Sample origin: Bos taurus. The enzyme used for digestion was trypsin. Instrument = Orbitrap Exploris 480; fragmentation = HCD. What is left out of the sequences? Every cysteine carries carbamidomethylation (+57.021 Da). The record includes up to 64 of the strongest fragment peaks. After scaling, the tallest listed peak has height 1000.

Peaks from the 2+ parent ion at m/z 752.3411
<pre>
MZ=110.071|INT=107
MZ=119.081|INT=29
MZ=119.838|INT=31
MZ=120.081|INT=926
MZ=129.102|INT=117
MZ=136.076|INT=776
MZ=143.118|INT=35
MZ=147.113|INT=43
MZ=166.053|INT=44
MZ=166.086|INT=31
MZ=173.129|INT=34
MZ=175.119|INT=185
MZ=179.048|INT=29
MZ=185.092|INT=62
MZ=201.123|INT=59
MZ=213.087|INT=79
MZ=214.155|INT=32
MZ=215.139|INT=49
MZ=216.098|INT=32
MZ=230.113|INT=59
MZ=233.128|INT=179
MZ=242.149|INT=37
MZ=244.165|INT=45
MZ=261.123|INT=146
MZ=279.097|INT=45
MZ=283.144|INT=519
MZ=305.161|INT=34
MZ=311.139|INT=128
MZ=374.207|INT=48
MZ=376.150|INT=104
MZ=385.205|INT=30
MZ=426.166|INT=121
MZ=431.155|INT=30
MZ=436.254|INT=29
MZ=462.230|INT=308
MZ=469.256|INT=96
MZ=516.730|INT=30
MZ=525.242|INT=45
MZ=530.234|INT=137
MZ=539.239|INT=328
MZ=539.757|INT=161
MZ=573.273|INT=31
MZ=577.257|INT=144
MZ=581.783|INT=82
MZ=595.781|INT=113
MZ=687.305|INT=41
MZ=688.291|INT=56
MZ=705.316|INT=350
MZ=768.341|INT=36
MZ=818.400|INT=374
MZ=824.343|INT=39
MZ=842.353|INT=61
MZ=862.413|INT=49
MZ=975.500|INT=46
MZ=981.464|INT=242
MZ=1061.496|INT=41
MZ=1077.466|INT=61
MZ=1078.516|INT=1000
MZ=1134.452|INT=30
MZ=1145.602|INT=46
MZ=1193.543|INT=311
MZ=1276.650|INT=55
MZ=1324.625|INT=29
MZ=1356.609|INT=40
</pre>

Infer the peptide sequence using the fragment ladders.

Precursor m/z 752.3411 at 2+ works out to 1502.668 Da neutral mass.

The y-ion series, read from the C-terminus, with a start of 19.018 (water plus a proton):
y1 175.119: +156.101 = R
y? 462.230: +287.111 = tentatively T + W, order unknown
y? 577.257: +115.027 = D
y? 705.316: +128.059 = Q
y? 818.400: +113.084 = L/I
y? 981.464: +163.064 = Y
y? 1078.516: +97.052 = P
y? 1193.543: +115.027 = D
y? 1356.609: +163.066 = Y
From the final y ion to the full peptide (MH+): 147.07 = F

Here is the b series, read from the N-terminus and starting from a proton (1.007):
b2 311.139: +310.132 = tentatively F + Y, order unknown
b3 426.166: +115.027 = D

Combined: FYDPYLQD[287.111 Da]R. These steps give only the mass of each gap. Read L as L or I.

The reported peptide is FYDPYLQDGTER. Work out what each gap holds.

287.111: GTE, 287.112 by calculation
The peptide's calculated mass is 1502.668 Da.

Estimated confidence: almost certain, 99%
Labelled peaks:
175.12: y1
462.23: y4
577.26: y5
705.32: y6
818.40: y7
981.46: y8
1078.52: y9
539.76: y9 2+
1193.54: y10
1356.61: y11
311.14: b2
426.17: b3
687.31: y6-H2O
688.29: y6-NH3
1061.50: y9-NH3
283.14: a2
185.09: internal DP-CO
213.09: internal DP
214.16: internal LQ-CO
233.13: internal PY-CO
242.15: internal LQ
261.12: internal PY
279.10: internal YD
374.21: internal PYL
376.15: internal YDP
120.08: imm. F
136.08: imm. Y